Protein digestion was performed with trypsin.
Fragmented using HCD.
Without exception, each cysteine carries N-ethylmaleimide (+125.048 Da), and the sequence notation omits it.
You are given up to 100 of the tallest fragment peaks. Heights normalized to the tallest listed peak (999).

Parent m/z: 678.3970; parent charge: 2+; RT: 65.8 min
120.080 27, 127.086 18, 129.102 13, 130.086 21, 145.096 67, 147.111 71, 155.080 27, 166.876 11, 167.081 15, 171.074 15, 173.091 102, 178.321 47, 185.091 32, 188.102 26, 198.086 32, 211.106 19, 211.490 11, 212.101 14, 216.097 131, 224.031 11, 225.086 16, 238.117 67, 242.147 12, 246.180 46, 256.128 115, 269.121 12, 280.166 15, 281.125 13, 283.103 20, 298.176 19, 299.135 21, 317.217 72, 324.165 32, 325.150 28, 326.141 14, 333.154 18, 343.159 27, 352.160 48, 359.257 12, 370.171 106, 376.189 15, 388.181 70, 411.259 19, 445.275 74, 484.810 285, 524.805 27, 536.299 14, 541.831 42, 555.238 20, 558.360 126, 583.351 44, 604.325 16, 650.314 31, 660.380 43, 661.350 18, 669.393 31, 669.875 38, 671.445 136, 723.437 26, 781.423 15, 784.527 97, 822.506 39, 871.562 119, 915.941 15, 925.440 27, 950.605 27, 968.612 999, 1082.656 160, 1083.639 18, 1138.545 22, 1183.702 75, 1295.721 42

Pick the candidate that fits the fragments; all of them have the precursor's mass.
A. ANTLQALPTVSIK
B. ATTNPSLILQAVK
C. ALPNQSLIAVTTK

B.

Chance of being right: 0.99
Marked peaks:
m/z 129.102: y1-H2O
m/z 130.086: y1-NH3
m/z 145.096: a2
m/z 147.111: y1
m/z 155.080: b2-H2O
m/z 167.081: int. PS-H2O
m/z 173.091: b2
m/z 185.091: int. PS
m/z 188.102: int. TN-CO
m/z 198.086: int. TN-H2O
m/z 212.101: int. NP
m/z 216.097: int. TN
m/z 246.180: y2
m/z 256.128: b3-H2O
m/z 280.166: int. PSL-H2O
m/z 281.125: int. NPS-H2O
m/z 298.176: int. PSL
m/z 299.135: int. NPS
m/z 317.217: y3
m/z 370.171: b4-H2O
m/z 388.181: b4
m/z 411.259: int. PSLI
m/z 445.275: y4
m/z 484.810: y9++
m/z 541.831: y10++
m/z 555.238: b6-NH3
m/z 558.360: y5
m/z 583.351: y11-H2O++
m/z 669.393: precursor-H2O++
m/z 671.445: y6
m/z 784.527: y7
m/z 871.562: y8
m/z 950.605: y9-H2O
m/z 968.612: y9
m/z 1082.656: y10
m/z 1183.702: y11